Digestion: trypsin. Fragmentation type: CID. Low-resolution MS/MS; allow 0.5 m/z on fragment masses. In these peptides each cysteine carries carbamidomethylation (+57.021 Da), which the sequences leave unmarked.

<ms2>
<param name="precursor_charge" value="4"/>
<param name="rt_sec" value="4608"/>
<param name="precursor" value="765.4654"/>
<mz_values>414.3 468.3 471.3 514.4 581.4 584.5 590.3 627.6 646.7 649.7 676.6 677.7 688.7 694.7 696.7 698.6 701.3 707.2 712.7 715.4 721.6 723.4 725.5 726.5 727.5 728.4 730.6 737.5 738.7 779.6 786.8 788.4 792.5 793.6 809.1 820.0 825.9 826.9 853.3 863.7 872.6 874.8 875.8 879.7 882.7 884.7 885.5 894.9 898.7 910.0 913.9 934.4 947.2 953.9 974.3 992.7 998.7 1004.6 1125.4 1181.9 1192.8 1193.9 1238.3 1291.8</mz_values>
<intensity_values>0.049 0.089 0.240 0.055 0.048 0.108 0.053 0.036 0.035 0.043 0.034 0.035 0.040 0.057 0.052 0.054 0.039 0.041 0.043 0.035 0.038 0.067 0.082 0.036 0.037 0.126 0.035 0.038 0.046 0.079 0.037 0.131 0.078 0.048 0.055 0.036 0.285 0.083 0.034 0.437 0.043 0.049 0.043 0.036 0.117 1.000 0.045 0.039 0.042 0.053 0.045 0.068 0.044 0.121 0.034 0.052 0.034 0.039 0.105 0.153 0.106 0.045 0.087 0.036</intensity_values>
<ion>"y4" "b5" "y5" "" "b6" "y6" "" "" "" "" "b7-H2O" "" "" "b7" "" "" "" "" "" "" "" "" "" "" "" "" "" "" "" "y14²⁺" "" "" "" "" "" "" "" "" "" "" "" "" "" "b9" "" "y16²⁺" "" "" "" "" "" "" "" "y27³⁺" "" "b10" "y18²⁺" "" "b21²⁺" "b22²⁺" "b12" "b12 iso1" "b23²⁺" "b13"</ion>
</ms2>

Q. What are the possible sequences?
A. LSPAVLLQGLAEVPIPSRFLFILLGPLGK, almost certain

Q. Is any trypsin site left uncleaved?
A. 1: after R18.